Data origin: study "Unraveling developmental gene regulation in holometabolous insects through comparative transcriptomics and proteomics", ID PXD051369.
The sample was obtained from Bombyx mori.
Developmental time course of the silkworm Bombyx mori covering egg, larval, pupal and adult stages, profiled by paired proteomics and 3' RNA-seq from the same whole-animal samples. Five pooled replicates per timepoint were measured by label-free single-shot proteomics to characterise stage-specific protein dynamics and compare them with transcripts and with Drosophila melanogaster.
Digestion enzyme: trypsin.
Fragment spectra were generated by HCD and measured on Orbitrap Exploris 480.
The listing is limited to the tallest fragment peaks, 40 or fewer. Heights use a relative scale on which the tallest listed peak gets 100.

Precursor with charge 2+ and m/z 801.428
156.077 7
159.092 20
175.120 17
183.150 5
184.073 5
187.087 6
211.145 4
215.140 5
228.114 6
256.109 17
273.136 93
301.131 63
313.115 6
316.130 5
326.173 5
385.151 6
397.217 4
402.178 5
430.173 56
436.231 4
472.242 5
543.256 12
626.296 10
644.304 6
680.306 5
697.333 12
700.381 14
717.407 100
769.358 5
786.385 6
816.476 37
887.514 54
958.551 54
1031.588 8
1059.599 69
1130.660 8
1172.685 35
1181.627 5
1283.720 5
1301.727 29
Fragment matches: 159.092 immonium W | 175.120 y1 | 183.150 internal PL-CO | 211.145 internal PL | 215.140 internal LT | 273.136 a2 | 301.131 b2 | 316.130 internal WE | 402.178 a3 | 430.173 b3 | 436.231 y3 | 543.256 b4 | 626.296 b5-H2O | 644.304 b5 | 697.333 b6-H2O | 700.381 y6-NH3 | 717.407 y6 | 786.385 b7 | 816.476 y7 | 887.514 y8 | 958.551 y9 | 1059.599 y10 | 1172.685 y11 | 1283.720 y12-H2O | 1301.727 y12
Rank 1: [Carbamidomethyl]-GWELTAAVPLANFR
Match confidence: moderate, 65%